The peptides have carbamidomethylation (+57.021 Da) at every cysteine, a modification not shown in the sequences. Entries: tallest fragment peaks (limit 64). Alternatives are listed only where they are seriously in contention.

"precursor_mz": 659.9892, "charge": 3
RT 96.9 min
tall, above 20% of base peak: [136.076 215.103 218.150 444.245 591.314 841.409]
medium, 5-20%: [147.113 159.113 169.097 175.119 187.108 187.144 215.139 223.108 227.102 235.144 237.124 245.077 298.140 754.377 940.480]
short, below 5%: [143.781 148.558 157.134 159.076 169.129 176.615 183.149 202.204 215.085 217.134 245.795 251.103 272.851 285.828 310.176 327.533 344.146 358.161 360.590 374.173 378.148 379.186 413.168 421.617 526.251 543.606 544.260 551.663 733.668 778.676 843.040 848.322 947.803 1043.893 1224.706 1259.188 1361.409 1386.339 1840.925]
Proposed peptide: VDELSVMTYVSYFPEAK
Certainty: confident, 99%
Chemical formula: C91H136N18O29S | Monoisotopic mass: 1976.9441 Da | Precursor error: +0.8 ppm | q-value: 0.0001
Annotation: 136.08 -> Imm-Y, 147.11 -> y1, 187.11 -> a2, 215.10 -> b2, 218.15 -> y2, 223.11 -> int SY-CO, 227.10 -> int PE, 245.08 -> int DE, 251.10 -> int SY, 298.14 -> int PEA, 344.15 -> b3, 358.16 -> int DEL, 374.17 -> int FPE, 444.25 -> y4, 526.25 -> b5-H2O, 544.26 -> b5, 591.31 -> y5, 754.38 -> y6, 841.41 -> y7, 940.48 -> y8

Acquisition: The protease used was trypsin. Measurements were performed with Q Exactive as the instrument.